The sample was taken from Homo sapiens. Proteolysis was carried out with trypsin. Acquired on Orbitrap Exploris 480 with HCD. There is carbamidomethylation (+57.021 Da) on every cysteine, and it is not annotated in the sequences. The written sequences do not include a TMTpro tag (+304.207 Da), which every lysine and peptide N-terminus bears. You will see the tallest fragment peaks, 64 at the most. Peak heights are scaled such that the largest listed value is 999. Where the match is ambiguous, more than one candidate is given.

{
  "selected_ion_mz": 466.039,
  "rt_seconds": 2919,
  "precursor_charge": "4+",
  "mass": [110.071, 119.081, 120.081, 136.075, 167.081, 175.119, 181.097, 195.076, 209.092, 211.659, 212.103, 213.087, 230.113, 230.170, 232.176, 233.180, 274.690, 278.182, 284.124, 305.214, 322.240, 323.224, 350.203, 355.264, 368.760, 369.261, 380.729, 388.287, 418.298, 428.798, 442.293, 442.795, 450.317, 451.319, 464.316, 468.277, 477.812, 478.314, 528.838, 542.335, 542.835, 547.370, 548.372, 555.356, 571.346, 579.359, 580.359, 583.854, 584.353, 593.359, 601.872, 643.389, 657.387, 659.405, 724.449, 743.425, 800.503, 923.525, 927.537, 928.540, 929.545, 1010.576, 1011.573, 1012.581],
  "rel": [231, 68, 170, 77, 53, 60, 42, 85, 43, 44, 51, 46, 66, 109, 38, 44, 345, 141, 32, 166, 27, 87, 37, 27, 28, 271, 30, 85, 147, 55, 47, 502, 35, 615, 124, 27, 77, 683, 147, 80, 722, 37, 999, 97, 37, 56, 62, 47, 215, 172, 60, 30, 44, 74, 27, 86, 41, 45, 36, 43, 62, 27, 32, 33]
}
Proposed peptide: KFAETQPK [near certain]
PTMs: only the fixed ones
Share of listed intensity explained: 63%
Backbone bonds with an ion: 7 of 7
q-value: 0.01
Species: Homo sapiens
Measured neutral mass: 1860.127 Da
Stretches of unproven order: none
Annotation:
548.372	y2+
542.835	b4++
478.314	b3++
451.319	y1+
442.795	b2++
274.690	y2++
369.261	b1++
584.353	b5-H2O++
593.359	b5++
120.081	imm F
305.214	whole tag
659.405	y3-NH3+
230.113	TQ internal
212.103	TQ-H2O internal
657.387	b6++
380.729	y4-NH3++